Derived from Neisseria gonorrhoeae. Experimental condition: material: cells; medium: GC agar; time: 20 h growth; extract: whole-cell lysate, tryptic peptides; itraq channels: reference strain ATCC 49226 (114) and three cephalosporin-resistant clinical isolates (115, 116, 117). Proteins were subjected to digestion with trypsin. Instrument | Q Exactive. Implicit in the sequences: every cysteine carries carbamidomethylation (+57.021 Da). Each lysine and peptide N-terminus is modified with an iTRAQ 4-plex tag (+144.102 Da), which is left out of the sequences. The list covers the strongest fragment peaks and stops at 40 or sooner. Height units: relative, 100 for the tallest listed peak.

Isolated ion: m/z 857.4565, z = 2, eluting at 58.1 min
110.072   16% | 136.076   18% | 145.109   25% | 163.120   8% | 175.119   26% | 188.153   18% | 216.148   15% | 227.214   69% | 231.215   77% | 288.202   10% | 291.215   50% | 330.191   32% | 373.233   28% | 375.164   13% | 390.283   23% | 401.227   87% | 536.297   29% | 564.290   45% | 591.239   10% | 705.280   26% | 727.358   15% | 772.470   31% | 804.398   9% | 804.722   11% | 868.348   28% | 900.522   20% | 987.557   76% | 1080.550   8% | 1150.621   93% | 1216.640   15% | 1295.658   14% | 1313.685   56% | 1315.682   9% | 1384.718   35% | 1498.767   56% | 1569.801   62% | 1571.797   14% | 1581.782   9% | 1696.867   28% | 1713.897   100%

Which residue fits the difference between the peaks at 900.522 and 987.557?
gap=87.035; residue=serine (S); residue mass=87.032

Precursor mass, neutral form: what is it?
M = (m/z − 1.00728) × 2 = 1712.898 Da.

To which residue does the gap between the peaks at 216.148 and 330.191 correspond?
The separation is 114.043, consistent with asparagine (N) at residue mass 114.043.

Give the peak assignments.
y1 +R: 175.119
y2 +L: 288.202
y8: 772.470
y9 +Q: 900.522
y10 +S: 987.557
y11 +Y: 1150.621
y12 +Y: 1313.685
y13 +A: 1384.718
y14 +N: 1498.767
b1 +A: 216.148
b2 +N: 330.191
b3 +A: 401.227
b4 +Y: 564.290
b5 +Y: 727.358
y12-H2O: 1295.658
a1: 188.153
a3: 373.233
a4: 536.297
precursor: 1713.897
Y immonium: 136.076
cleaved tag: 145.109

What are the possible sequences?
- ANAYYSQGSAGLVLR, 99%

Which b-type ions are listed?
b1, b2, b3, b4 and b5.

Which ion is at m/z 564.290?
m/z 564.290 corresponds to b4, i.e. the first 4 residues (ANAY), charge 1+.

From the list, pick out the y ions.
y1, y2, y8, y9, y10, y11, y12, y13 and y14.